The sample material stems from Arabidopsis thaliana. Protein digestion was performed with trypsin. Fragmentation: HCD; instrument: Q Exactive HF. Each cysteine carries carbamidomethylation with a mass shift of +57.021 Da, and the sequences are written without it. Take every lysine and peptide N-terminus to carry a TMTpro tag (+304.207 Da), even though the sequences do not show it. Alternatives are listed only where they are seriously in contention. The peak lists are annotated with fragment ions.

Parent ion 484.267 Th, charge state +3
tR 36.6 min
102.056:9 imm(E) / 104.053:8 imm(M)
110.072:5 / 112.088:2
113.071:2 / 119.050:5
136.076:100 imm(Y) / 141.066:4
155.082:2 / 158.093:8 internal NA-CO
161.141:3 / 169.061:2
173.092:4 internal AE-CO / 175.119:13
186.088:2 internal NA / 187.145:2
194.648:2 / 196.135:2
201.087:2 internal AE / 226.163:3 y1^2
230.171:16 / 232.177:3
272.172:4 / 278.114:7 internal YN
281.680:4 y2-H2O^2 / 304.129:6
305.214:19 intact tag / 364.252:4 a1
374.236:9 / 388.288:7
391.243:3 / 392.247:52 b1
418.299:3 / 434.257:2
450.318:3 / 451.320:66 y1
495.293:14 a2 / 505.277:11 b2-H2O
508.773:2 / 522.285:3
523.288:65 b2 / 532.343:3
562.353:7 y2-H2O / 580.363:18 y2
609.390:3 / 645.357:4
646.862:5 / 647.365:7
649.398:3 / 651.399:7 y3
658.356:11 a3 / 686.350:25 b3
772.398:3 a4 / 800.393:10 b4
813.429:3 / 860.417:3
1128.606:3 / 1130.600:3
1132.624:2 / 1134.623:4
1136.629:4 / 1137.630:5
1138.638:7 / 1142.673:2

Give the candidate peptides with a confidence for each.
SMYNAEK
Confidence: 99%
Could also be: none